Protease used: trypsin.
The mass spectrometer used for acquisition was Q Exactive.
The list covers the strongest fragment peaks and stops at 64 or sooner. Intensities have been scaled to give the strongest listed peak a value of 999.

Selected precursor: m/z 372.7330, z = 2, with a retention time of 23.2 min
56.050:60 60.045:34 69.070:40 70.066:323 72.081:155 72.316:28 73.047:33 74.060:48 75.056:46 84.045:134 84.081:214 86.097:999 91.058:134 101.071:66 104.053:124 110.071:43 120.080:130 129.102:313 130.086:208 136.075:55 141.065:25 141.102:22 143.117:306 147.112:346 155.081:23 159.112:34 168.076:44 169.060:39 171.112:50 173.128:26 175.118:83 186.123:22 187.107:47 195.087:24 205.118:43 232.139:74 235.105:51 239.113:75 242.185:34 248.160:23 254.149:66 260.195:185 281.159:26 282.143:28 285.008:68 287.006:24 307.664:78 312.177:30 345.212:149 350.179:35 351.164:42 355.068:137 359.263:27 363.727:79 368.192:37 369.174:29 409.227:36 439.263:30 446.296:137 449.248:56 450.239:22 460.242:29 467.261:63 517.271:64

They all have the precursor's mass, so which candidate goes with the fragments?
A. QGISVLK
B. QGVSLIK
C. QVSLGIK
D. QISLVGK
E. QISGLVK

(A)
b and y ion matches: 4 for A, 2 for B, 2 for C, 1 for D and 2 for E.

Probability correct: 98%
Fragment annotation: 60.045 (imm(S)) | 72.081 (imm(V)) | 84.045 (imm(Q-NH3)) | 84.081 (imm(K-NH3)) | 86.097 (imm(L/I)) | 101.071 (a1) | 129.102 (y1-H2O) | 130.086 (y1-NH3) | 143.117 (internal GI-CO) | 147.112 (y1) | 159.112 (internal SV-CO) | 168.076 (b2-H2O) | 169.060 (b2-NH3) | 171.112 (internal GI) | 187.107 (internal SV) | 242.185 (y2-H2O) | 260.195 (y2) | 281.159 (b3-H2O) | 282.143 (b3-NH3) | 359.263 (y3) | 363.727 (p-H2O++) | 368.192 (b4-H2O) | 369.174 (b4-NH3) | 446.296 (y4) | 467.261 (b5-H2O)